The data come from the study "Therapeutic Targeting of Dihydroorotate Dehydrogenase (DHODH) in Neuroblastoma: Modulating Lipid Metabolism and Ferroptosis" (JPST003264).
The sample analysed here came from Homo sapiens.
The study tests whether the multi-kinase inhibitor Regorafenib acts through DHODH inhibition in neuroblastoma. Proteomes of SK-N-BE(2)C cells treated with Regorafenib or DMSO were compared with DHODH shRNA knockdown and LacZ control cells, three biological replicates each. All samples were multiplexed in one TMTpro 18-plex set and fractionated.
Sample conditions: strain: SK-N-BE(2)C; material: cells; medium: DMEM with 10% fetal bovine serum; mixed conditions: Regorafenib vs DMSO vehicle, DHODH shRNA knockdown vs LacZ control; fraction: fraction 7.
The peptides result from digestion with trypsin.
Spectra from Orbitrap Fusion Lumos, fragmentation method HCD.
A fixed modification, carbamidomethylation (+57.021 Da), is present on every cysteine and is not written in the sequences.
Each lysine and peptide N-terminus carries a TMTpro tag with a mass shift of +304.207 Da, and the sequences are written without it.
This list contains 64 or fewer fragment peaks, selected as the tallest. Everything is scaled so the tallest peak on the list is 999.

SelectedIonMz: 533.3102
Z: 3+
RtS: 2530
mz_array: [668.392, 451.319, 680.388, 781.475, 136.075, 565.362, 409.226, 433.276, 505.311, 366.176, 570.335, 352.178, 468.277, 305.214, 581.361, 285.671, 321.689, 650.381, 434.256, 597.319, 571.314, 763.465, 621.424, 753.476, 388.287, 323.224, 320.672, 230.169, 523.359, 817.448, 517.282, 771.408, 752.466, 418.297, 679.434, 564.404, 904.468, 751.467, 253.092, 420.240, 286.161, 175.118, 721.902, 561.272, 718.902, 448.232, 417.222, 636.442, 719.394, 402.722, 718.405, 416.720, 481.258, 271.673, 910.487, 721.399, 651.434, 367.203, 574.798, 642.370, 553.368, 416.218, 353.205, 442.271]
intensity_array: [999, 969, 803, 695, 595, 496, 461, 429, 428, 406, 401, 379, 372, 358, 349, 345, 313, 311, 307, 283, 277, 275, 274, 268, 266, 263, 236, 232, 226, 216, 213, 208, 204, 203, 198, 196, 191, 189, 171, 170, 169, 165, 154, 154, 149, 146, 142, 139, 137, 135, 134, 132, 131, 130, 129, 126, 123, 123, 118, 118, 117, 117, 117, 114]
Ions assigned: 451.319 y1; 565.362 y2; 680.388 y3; 817.448 y4; 409.226 y4++; 468.277 b1; 581.361 b2; 668.392 b3; 781.475 b4; 517.282 b6++; 650.381 b3-H2O; 763.465 b4-H2O; 553.368 a2; 753.476 a4; 366.176 int(LHD); 136.075 immonium Y; 305.214 intact tag
What it could be: {"YLSLHDNK": 0.99}
Mods: only the fixed ones | Formula: C60[13C]14H118N14[15N]4O20 | Error: -2.1 ppm | Matched intensity: 45% | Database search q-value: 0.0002 | Protein match: WD repeat-containing protein 82 (WDR82, Q6UXN9) | Observed mass: 1596.909 Da | Order not shown by the fragments: none